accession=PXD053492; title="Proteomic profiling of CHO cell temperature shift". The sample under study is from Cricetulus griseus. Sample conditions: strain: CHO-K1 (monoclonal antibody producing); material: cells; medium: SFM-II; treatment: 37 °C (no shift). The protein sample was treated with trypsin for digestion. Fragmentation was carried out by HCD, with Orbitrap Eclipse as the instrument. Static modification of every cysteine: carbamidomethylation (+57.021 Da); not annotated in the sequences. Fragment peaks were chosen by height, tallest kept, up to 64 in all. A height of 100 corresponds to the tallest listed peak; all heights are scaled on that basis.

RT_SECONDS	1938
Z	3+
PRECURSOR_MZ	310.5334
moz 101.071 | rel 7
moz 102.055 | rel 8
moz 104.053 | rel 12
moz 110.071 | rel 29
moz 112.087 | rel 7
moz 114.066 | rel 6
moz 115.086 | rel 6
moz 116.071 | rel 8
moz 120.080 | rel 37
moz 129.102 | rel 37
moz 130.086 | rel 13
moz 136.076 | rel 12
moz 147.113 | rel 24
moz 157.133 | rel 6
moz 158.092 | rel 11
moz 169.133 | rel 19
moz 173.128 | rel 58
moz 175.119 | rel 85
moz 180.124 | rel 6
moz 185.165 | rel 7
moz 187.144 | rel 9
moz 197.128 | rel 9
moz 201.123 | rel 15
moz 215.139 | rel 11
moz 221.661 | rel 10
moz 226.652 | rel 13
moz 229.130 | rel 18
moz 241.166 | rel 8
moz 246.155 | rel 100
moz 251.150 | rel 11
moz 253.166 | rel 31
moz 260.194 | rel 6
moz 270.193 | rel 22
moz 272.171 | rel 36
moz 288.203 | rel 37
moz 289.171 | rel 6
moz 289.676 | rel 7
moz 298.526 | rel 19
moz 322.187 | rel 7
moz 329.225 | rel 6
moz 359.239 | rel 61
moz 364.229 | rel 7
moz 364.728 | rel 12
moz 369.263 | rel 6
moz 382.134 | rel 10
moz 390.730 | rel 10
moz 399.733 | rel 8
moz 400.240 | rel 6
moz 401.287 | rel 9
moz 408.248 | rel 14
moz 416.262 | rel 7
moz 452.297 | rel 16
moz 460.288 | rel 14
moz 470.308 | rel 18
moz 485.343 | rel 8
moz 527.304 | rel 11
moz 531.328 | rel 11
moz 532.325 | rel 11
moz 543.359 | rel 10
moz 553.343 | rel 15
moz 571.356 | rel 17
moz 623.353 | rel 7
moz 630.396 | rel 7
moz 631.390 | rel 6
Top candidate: IRVTTIAR
Estimated probability: 0.99
Mass error: -3.7 ppm
Cleavages seen: 6 of 7
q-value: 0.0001
Measured neutral mass: 928.578 Da
Order not fixed by the main ion series: I1-R2
Fragment assignments: [(112.087, "Imm-R-NH3"), (158.092, "y1-NH3"), (173.128, "int VT-CO"), (175.119, "y1"), (180.124, "y3 2+"), (187.144, "int TI-CO"), (197.128, "int TI-H2O"), (201.123, "int VT"), (215.139, "int TI"), (226.652, "b4-H2O 2+"), (229.130, "y2-NH3"), (246.155, "y2"), (253.166, "b2-NH3"), (270.193, "b2"), (272.171, "y5-H2O 2+"), (322.187, "y6-NH3 2+"), (359.239, "y3"), (369.263, "b3"), (400.240, "y7-NH3 2+"), (452.297, "b4-H2O"), (460.288, "y4"), (470.308, "b4"), (543.359, "a5"), (553.343, "b5-H2O"), (571.356, "b5")]